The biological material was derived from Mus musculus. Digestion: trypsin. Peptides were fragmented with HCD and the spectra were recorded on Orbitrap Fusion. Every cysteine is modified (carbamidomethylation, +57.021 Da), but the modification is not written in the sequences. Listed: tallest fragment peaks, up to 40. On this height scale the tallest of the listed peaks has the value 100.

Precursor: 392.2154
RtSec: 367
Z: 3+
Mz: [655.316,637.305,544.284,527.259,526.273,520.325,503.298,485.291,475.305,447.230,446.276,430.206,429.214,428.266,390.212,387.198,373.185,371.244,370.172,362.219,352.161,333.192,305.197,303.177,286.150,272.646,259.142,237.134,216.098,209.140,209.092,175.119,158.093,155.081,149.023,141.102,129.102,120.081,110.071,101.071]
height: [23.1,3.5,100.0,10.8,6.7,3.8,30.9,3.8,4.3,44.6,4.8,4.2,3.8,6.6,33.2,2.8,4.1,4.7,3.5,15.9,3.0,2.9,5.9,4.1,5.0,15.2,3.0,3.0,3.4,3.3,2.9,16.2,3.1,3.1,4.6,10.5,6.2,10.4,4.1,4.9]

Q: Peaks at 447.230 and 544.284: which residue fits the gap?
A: Observed difference: 97.054. Matching residue: proline (P). Residue mass: 97.053.

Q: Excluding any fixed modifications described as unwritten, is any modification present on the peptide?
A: Yes, the peptide has a diglycine remnant of ubiquitin on K1.

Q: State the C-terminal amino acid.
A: Arginine, written R.

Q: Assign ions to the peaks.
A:
y(1)	175.119
y(2)	303.177
y(4)	447.230
y(5)	544.284
y(5)(2+)	272.646
b(2)	390.212
b(3)	503.298
y(1)-NH3	158.093
y(2)-NH3	286.150
y(4)-NH3	430.206
y(5)-H2O	526.273
y(5)-NH3	527.259
y(6)-NH3	655.316
b(2)-NH3	373.185
b(3)-H2O	485.291
a(2)	362.219
a(3)	475.305
int(PG)	155.081
int(SQ)	216.098
int(QPGS)	370.172
Q immonium	101.071
F immonium	120.081

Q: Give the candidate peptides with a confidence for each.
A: K(+114.04)FLQPGSQR
Probability: 99%

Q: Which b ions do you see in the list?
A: b2 and b3.

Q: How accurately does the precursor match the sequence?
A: The computed m/z is 392.2158; the error is therefore -0.9 ppm.

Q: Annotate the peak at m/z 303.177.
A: m/z 303.177 = y(2); the last 2 residues (QR), charge 1+.

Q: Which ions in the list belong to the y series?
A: y1, y2, y4 and y5.